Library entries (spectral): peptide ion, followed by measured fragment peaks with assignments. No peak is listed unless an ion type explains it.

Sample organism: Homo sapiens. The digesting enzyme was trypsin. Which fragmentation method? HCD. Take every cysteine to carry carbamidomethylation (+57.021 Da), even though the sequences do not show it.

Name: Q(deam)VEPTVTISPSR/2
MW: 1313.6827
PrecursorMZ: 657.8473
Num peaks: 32
171.11 6 int. PT-28
175.12 1 y1
181.10 10 int. PT-18
199.11 9 int. PT
201.12 25 a2
209.09 1 int. EP-18
211.11 14 b2-18
227.10 2 int. EP
229.12 13 b2
280.17 7 int. PTV-18
284.16 1 int. TVT-18
298.18 3 int. PTV
302.17 1 int. TVT
340.15 4 b3-18
342.18 4 y3-17
358.16 4 b3
359.20 11 y3
399.22 4 int. PTVT
446.23 38 y4
470.26 3 y9-18^2
479.27 32 y9^2
538.25 3 b5-18
559.32 21 y5
637.32 1 b6-18
660.37 73 y6
759.43 25 y7
860.48 18 y8
939.52 4 y9-18
957.53 100 y9
1068.56 3 y10-18
1069.54 1 y10-17
1086.58 19 y10
Chance of being right: 0.95

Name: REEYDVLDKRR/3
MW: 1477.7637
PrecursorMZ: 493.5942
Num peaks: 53
136.08 12 Y immonium
157.11 4 y1-18
166.11 2 y2^2
175.12 29 y1
221.65 13 y3-17^2
230.16 100 y3^2
244.13 2 int. DK
269.12 1 b2-17
279.10 2 int. YD
279.16 2 y4-17^2
285.20 2 int. KR
286.15 3 b2
287.67 7 y4^2
314.19 2 y2-17
331.22 2 y2
335.70 3 y5-17^2
344.22 7 y5^2
384.75 5 y6-18^2
385.24 7 y6-17^2
387.20 2 a3
393.75 54 y6^2
398.17 2 b3-17
415.19 10 b3
442.29 8 y3-17
451.26 2 y7^2
459.31 5 y3
487.59 13 precursor-18^3
487.92 28 precursor-17^3
532.80 4 y8^2
550.26 2 a4
556.33 1 y4-18
557.31 13 y4-17
561.23 2 b4-17
574.34 5 y4
578.26 8 b4
597.32 5 y9^2
643.83 1 b10-18^2
644.32 2 b10-17^2
652.83 8 b10^2
661.84 12 y10^2
669.42 2 y5-18
670.40 8 y5-17
676.26 14 b5-17
687.42 1 y5
693.28 74 b5
764.36 1 a6
769.46 2 y6-17
775.32 3 b6-17
792.35 13 b6
877.44 2 a7
905.44 5 b7
1003.43 7 b8-17
1020.46 36 b8
Chance of being right: 0.99